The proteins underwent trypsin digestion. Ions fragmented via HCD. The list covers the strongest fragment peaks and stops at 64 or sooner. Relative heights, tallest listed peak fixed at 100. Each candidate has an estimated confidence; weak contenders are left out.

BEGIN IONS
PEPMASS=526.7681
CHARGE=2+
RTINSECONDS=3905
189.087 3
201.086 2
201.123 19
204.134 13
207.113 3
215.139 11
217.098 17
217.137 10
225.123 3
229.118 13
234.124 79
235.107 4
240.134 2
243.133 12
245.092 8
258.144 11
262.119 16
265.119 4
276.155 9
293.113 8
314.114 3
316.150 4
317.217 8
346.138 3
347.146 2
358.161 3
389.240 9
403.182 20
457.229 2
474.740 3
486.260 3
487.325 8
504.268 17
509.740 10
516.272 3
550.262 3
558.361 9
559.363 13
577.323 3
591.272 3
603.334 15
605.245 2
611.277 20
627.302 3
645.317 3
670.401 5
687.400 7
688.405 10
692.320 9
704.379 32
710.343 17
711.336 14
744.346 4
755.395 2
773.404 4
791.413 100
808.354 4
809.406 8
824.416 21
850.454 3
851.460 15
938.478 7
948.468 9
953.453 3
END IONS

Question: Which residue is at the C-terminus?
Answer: Lysine (K)

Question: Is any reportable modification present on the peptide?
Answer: Reportable modification: yes; deamidation on Q8.

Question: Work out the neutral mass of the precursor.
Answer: Mass (neutral) 1051.522 Da, computed as (m/z − 1.00728) × 2.

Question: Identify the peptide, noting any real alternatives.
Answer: NFSTVDIQ(+0.98)K
Assignment confidence: 99%
Also possible: none

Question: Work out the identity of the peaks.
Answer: int. ST = 189.087 | int. TV = 201.123 | int. FS-CO = 207.113 | int. IQ(+0.98)-CO = 215.139 | int. FS-H2O = 217.098 | int. DI = 229.118 | a2 = 234.124 | int. FS = 235.107 | int. IQ(+0.98) = 243.133 | b2-NH3 = 245.092 | y2-H2O = 258.144 | b2 = 262.119 | y2 = 276.155 | int. TVD = 316.150 | int. DIQ(+0.98) = 358.161 | y3 = 389.240 | int. STVD = 403.182 | int. VDIQ(+0.98) = 457.229 | y4-H2O = 486.260 | y4 = 504.268 | y5 = 603.334 | y6 = 704.379 | y7-H2O = 773.404 | y7 = 791.413 | y8 = 938.478

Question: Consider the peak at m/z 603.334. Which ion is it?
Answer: The peak at m/z 603.334 comes from y5, that is, the last 5 residues (VDIQK), charge 1+.

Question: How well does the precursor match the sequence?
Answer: Compared with the calculated m/z (526.7666), the error amounts to +2.9 ppm.

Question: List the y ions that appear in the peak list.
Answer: y2, y3, y4, y5, y6, y7 and y8.